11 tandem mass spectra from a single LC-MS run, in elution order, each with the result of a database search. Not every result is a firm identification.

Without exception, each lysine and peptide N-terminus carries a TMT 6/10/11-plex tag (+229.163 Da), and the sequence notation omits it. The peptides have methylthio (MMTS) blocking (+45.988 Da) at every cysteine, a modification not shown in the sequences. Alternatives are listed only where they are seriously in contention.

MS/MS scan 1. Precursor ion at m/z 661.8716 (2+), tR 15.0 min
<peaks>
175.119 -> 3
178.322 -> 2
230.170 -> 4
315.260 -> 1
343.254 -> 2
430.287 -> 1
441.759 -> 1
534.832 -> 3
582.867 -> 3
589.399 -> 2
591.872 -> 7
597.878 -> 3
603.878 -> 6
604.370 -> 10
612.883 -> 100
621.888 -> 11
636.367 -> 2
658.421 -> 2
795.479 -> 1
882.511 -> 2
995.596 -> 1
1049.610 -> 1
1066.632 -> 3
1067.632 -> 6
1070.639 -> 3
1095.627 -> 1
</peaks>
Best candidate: LSHS[Phospho]GKR
Confidence: 0.99
Fragment assignments: 175.119 [y1] | 589.399 [y3] | 343.254 [b1] | 430.287 [b2] | 658.421 [y4-H3PO4] | 795.479 [y5-H3PO4] | 882.511 [y6-H3PO4] | 441.759 [y6-H3PO4^2] | 636.367 [b4-H3PO4] | 315.260 [a1] | 612.883 [parent-H3PO4^2] | 230.170 [tag ion]

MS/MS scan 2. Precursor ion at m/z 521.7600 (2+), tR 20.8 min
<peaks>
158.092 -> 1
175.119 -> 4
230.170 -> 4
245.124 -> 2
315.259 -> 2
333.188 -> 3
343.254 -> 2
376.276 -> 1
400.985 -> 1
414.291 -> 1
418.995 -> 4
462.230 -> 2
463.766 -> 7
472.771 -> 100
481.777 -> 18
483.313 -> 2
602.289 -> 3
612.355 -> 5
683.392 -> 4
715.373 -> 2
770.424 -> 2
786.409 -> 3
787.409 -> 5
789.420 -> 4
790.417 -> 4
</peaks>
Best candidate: IAS[Phospho]EASR
Confidence: 0.99
Fragment assignments: 175.119 [y1] | 333.188 [y3] | 462.230 [y4] | 343.254 [b1] | 414.291 [b2] | 158.092 [y1-NH3] | 245.124 [y2-NH3] | 602.289 [y6-H3PO4] | 483.313 [b3-H3PO4] | 612.355 [b4-H3PO4] | 683.392 [b5-H3PO4] | 770.424 [b6-H3PO4] | 315.259 [a1] | 472.771 [parent-H3PO4^2] | 230.170 [tag ion]

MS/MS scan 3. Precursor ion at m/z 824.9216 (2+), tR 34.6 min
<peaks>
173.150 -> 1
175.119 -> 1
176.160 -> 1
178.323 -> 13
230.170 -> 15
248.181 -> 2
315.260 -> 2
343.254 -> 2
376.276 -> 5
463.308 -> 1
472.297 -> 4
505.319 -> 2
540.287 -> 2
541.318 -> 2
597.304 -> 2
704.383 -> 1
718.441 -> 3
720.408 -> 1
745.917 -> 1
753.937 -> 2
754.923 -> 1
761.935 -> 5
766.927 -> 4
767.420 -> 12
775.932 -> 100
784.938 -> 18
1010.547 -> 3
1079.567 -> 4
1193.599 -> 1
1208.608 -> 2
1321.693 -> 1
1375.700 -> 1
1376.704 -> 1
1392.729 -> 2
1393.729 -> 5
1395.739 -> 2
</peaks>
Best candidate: IES[Phospho]YEGREK
Confidence: 0.99
Fragment assignments: 376.276 [y1] | 505.319 [y2] | 718.441 [y4] | 1010.547 [y6] | 343.254 [b1] | 472.297 [b2] | 1079.567 [y7-H3PO4] | 540.287 [y7-H3PO4^2] | 1208.608 [y8-H3PO4] | 541.318 [b3-H3PO4] | 704.383 [b4-H3PO4] | 315.260 [a1] | 775.932 [parent-H3PO4^2] | 230.170 [tag ion]

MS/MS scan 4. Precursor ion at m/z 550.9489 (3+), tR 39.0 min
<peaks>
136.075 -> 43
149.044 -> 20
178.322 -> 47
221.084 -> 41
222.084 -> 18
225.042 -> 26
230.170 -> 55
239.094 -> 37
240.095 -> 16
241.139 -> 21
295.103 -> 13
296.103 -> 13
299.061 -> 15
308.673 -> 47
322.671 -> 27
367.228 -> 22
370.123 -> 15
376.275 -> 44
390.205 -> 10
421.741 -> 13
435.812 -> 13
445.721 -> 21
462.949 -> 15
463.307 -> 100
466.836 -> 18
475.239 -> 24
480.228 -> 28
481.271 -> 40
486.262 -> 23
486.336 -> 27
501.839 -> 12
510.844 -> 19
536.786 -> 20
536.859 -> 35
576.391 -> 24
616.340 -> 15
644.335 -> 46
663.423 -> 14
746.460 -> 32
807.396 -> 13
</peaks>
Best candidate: HNYYT[Phospho]SISK
Confidence: 0.98
Fragment assignments: 376.275 [y1] | 463.307 [y2] | 576.391 [y3] | 663.423 [y4] | 367.228 [b1] | 481.271 [b2] | 241.139 [b2^2] | 644.335 [b3] | 322.671 [b3^2] | 807.396 [b4] | 746.460 [y5-H3PO4] | 445.721 [b5-H3PO4^2] | 616.340 [a3] | 136.075 [imm Y] | 230.170 [tag ion]

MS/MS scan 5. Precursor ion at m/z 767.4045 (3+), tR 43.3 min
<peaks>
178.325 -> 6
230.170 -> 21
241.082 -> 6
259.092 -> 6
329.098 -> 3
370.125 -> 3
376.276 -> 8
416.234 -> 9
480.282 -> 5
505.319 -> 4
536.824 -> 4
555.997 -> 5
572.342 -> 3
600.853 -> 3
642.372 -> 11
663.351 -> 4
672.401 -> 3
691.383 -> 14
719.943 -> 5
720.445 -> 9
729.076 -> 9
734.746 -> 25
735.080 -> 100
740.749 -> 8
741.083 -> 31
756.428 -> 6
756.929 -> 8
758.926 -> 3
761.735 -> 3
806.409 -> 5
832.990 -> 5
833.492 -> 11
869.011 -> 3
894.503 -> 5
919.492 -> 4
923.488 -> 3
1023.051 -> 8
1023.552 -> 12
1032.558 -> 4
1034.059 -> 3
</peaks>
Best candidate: ADGKELAGT[Phospho]LDGEEK
Confidence: 0.99
Fragment assignments: 376.276 [y1] | 505.319 [y2] | 691.383 [y4] | 806.409 [y5] | 919.492 [y6] | 416.234 [b2] | 480.282 [b5^2] | 536.824 [b6^2] | 572.342 [b7^2] | 600.853 [b8^2] | 642.372 [b9-H3PO4^2] | 756.428 [b11-H3PO4^2] | 734.746 [parent-H3PO4^3] | 761.735 [parent-NH3^3] | 230.170 [tag ion] | 756.929 [b11-H3PO4^2 13C]

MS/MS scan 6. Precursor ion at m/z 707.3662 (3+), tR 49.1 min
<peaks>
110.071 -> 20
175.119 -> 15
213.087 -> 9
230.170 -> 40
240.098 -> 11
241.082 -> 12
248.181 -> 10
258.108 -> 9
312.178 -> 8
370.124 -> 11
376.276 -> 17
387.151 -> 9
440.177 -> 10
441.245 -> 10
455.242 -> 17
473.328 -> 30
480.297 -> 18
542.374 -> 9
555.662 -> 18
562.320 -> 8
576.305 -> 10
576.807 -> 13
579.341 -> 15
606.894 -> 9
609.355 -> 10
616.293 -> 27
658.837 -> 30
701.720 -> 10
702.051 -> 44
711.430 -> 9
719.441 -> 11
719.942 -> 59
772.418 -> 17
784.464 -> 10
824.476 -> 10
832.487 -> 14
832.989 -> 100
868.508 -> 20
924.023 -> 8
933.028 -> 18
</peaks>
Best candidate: EHLYHLESELS[Phospho]PK
Confidence: 0.85
Lower-ranked matches: EHLYHLES[Phospho]ELSPK (confidence 0.10)
Localization is not certain.
Fragment assignments for the first candidate: 376.276 [y1] | 473.328 [y2] | 609.355 [b3] | 772.418 [b4] | 455.242 [b5^2] | 576.305 [b7^2] | 110.071 [imm H] | 230.170 [tag ion] | 576.807 [b7^2 13C]

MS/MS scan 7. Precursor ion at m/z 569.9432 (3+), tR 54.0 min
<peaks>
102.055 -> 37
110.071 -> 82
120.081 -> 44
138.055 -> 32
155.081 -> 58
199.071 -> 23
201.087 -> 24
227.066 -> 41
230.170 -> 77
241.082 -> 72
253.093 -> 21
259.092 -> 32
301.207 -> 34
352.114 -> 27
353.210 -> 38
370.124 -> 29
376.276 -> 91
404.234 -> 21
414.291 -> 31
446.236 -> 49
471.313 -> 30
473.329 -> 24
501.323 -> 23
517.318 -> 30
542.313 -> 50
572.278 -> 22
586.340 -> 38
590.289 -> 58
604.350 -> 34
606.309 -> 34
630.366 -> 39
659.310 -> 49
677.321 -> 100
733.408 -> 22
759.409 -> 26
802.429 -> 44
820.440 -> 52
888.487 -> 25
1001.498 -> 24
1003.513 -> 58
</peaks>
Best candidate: SSLSFS[Phospho]LSGSPSSR
Confidence: 0.85
Lower-ranked matches: SSLS[Phospho]FSLSGSPSSR (confidence 0.05)
Localization is not certain.
Fragment assignments for the first candidate: 446.236 [y4] | 590.289 [y6] | 677.321 [y7] | 404.234 [b2] | 517.318 [b3] | 604.350 [b4] | 572.278 [y6-H2O] | 659.310 [y7-H2O] | 586.340 [b4-H2O] | 733.408 [b5-H2O] | 820.440 [b6-H3PO4] | 120.081 [imm F] | 230.170 [tag ion]

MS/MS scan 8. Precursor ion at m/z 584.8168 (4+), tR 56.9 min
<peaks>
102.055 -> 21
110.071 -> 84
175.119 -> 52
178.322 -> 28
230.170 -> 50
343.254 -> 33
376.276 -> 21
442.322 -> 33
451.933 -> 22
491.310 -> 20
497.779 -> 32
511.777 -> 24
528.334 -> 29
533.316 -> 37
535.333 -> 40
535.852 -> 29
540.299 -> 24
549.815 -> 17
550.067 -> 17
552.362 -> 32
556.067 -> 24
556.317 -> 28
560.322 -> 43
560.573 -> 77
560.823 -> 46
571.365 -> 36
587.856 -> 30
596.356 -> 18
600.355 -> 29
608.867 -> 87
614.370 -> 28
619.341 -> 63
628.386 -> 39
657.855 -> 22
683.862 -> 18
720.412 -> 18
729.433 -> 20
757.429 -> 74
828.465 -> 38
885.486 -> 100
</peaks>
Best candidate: LVEGEAGHFLTSRVS[Phospho]LRR
Confidence: 0.35
Lower-ranked matches: LVEGEAGHFLTS[Phospho]RVSLRR (confidence 0.35); LVEGEAGHFLT[Phospho]SRVSLRR (confidence 0.25)
Localization is not certain.
Fragment assignments for the first candidate: 175.119 [y1] | 657.855 [y10^2] | 343.254 [b1] | 442.322 [b2] | 571.365 [b3] | 628.386 [b4] | 757.429 [b5] | 828.465 [b6] | 885.486 [b7] | 511.777 [b8^2] | 535.333 [y9-H3PO4^2] | 608.867 [y10-H3PO4^2] | 729.433 [a5] | 560.322 [parent-H3PO4^4] | 102.055 [imm E] | 110.071 [imm H] | 230.170 [tag ion] | 560.573 [parent-H3PO4^4 13C] | 560.823 [parent-H3PO4^4 13C2]

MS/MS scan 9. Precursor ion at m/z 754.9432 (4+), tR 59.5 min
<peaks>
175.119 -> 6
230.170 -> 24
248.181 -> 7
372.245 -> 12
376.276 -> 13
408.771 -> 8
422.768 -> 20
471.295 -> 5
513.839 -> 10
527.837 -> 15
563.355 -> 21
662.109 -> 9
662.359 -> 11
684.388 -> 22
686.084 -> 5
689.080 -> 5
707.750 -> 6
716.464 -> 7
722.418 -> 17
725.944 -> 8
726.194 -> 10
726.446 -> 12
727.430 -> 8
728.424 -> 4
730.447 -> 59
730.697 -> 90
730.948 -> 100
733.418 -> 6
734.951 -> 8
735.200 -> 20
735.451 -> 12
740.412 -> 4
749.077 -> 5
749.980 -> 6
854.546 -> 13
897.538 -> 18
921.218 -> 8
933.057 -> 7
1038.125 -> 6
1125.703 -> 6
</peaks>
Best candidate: KQEPIAPES[Phospho]ISSKPVIVTGLR
Confidence: 0.45
Lower-ranked matches: KQEPIAPESIS[Phospho]SKPVIVTGLR (confidence 0.25); KQEPIAPESISS[Phospho]KPVIVTGLR (confidence 0.15)
Localization is not certain.
Fragment assignments for the first candidate: 175.119 [y1] | 854.546 [y8] | 749.980 [y12^2] | 422.768 [b3^2] | 471.295 [b4^2] | 527.837 [b5^2] | 1125.703 [b6] | 563.355 [b6^2] | 897.538 [y15-H3PO4^2] | 933.057 [y16-H3PO4^2] | 1038.125 [y18-H3PO4^2] | 730.447 [parent-H3PO4^4] | 230.170 [tag ion] | 730.697 [parent-H3PO4^4 13C] | 730.948 [parent-H3PO4^4 13C2]

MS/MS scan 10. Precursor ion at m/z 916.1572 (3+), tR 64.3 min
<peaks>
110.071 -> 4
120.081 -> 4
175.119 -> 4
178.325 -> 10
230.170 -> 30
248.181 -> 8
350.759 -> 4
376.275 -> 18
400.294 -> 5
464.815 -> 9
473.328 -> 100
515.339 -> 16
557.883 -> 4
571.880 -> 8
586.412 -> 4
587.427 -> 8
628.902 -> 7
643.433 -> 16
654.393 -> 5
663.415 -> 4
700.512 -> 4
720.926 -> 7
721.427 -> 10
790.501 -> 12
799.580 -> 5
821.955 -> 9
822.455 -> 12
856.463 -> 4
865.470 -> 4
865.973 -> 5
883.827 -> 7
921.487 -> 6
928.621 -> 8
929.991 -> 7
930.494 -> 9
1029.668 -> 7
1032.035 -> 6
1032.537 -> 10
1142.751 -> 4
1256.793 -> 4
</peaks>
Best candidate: KIVETINS[Phospho]DSDSEFGIPK
Confidence: 0.98
Fragment assignments: 376.275 [y1] | 473.328 [y2] | 586.412 [y3] | 643.433 [y4] | 790.501 [y5] | 587.427 [b1] | 700.512 [b2] | 350.759 [b2^2] | 799.580 [b3] | 400.294 [b3^2] | 928.621 [b4] | 464.815 [b4^2] | 1029.668 [b5] | 515.339 [b5^2] | 1142.751 [b6] | 571.880 [b6^2] | 1256.793 [b7] | 628.902 [b7^2] | 663.415 [b8-H3PO4^2] | 720.926 [b9-H3PO4^2] | 821.955 [b11-H3PO4^2] | 865.470 [b12-H3PO4^2] | 929.991 [b13-H3PO4^2] | 1032.035 [b15-H3PO4^2] | 120.081 [imm F] | 230.170 [tag ion] | 721.427 [b9-H3PO4^2 13C] | 822.455 [b11-H3PO4^2 13C] | 865.973 [b12-H3PO4^2 13C] | 930.494 [b13-H3PO4^2 13C] | 1032.537 [b15-H3PO4^2 13C]

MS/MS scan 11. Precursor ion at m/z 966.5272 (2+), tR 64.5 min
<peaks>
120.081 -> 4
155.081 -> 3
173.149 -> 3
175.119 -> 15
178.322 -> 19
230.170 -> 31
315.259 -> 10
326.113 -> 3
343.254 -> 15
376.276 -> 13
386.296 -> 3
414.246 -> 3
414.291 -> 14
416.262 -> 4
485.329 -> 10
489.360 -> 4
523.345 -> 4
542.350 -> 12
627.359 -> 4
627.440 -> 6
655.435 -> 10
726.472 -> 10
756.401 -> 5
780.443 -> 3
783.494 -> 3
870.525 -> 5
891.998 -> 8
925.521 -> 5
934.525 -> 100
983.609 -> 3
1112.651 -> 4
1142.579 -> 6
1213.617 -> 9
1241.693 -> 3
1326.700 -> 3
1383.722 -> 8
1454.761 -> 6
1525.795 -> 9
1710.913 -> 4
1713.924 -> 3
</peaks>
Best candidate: LAAGLAGSLEEQM[Oxidation]AGLR
Confidence: 0.99
Fragment assignments: 175.119 [y1] | 416.262 [y4] | 343.254 [b1] | 414.291 [b2] | 485.329 [b3] | 542.350 [b4] | 655.435 [b5] | 726.472 [b6] | 783.494 [b7] | 870.525 [b8] | 983.609 [b9] | 1112.651 [b10] | 1241.693 [b11] | 627.359 [y6-CH4SO] | 756.401 [y7-CH4SO] | 1142.579 [y11-CH4SO] | 1213.617 [y12-CH4SO] | 1326.700 [y13-CH4SO] | 1383.722 [y14-CH4SO] | 1454.761 [y15-CH4SO] | 1525.795 [y16-CH4SO] | 315.259 [a1] | 386.296 [a2] | 627.440 [a5] | 934.525 [parent-CH4SO^2] | 230.170 [tag ion]

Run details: Taxonomy: Mus musculus. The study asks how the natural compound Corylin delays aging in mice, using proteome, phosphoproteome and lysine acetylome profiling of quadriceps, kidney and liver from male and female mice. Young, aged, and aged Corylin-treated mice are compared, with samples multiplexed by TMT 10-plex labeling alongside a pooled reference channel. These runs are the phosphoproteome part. Sample details: strain: C57BL/6J; material: quadriceps muscle; extract: TiO2 phosphopeptide enrichment (acetyl-lysine flow-through); sex: male; mixed groups: young, aged, aged + Corylin, pooled reference. Protease: trypsin. For these measurements the instrument was Orbitrap Fusion Lumos.